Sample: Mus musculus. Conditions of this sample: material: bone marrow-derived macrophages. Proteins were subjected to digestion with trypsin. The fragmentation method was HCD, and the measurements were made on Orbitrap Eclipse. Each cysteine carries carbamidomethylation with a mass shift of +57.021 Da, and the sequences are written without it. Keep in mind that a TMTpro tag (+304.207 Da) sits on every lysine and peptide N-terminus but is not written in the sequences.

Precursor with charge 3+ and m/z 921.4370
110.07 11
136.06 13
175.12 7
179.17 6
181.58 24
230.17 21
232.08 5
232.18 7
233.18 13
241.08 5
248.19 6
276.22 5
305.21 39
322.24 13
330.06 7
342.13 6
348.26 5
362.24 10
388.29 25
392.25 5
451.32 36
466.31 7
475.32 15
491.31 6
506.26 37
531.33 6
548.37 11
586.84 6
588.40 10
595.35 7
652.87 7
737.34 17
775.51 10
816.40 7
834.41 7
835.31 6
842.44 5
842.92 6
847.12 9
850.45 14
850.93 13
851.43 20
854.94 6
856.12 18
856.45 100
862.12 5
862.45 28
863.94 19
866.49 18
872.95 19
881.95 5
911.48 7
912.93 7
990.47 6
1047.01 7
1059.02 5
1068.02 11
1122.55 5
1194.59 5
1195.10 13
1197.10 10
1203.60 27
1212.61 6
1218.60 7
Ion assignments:
451.32 → y1
775.51 → y4
466.31 → y5²⁺
595.35 → y7²⁺
652.87 → y8²⁺
362.24 → b1
475.32 → b2
588.40 → b3
866.49 → b5
586.84 → y7-NH3²⁺
305.21 → tag ion
Matches:
1) GLLYDS(ph)S(ph)EEDEERPARK (confidence 95%)
Mods: phosphorylation on S6 and phosphorylation on S7
Calculated mass: 2761.2858 Da
Precursor mass error: +1.2 ppm
Cleavages seen: 9 of 16
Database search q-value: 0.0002
Source protein: DNA replication licensing factor MCM2 (Mcm2, P97310)
Residues: 134-150
Taxon: Mus musculus
Order not fixed by the main ion series: Y4-D5, S6-E9, P14-R16